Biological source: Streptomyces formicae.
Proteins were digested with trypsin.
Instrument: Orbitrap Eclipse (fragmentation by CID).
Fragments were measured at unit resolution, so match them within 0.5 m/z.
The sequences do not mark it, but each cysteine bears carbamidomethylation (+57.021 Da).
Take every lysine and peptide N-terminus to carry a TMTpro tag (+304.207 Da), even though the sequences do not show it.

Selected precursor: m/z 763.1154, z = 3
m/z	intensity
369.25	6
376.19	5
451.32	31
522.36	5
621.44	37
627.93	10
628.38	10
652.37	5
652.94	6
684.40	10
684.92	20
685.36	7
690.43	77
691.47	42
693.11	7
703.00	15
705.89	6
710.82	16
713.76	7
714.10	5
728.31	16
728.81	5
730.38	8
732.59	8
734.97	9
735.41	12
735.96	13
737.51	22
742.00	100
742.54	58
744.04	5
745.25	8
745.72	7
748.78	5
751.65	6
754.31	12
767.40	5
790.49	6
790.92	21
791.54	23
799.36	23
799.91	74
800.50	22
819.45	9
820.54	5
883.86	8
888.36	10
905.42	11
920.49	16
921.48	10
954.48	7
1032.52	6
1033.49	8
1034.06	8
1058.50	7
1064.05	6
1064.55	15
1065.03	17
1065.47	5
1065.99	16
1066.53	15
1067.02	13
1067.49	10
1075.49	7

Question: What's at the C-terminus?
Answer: K (lysine).

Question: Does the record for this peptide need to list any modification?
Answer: Affirmative: oxidation on M3.

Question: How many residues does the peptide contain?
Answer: 12 amino acid residues.

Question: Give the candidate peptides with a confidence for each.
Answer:
#1 KPM[Oxidation]CILTEPAAK, probability 0.99

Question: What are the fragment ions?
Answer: b1++ (369.25); y1 (451.32); y2 (522.36); b5++ (627.93); b6++ (684.40); y4 (690.43); y4 isotope (691.47); b7++ (735.41); b1 (737.51); b8++ (799.91); y5 (819.45); y5 isotope (820.54); y6 (920.49); y6 isotope (921.48); y7 (1033.49)

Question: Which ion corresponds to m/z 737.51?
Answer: m/z 737.51 is identified as b1, representing the first residue (K), charge 1+.

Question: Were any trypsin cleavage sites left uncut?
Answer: Missed cleavages: none.

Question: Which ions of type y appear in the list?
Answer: y1, y2, y4, y5, y6 and y7.

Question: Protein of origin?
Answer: D-alanyl-D-alanine dipeptidase (KY5_1125, A0A291Q3P6), residues 72 to 83.